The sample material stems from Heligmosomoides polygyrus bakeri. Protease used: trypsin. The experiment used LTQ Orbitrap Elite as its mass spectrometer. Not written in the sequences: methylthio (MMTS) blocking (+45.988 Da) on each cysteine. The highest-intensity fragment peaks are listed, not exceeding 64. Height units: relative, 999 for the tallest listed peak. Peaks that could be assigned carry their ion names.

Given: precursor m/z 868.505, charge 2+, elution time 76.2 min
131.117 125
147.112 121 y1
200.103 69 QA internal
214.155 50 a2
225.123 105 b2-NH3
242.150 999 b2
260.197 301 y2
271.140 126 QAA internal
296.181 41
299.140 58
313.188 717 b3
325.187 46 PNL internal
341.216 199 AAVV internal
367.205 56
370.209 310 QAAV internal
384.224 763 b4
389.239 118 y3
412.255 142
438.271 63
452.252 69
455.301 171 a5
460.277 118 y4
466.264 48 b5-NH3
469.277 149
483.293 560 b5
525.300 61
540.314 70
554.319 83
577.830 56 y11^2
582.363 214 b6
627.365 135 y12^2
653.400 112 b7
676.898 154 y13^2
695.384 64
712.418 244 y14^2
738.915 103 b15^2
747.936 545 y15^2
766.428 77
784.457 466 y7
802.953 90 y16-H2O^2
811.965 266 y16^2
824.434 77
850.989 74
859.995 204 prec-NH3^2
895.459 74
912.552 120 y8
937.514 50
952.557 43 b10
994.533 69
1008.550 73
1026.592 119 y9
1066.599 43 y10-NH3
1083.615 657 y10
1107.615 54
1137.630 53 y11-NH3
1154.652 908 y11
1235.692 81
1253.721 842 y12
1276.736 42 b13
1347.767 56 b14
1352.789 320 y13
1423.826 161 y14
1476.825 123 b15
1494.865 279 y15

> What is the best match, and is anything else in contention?
IQAAVVAGNKPNLAELK [99%]

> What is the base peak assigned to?
The m/z 242.150 peak is b2, meaning the first 2 residues (IQ), charge 1+.

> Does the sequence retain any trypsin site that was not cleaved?
No missed cleavages.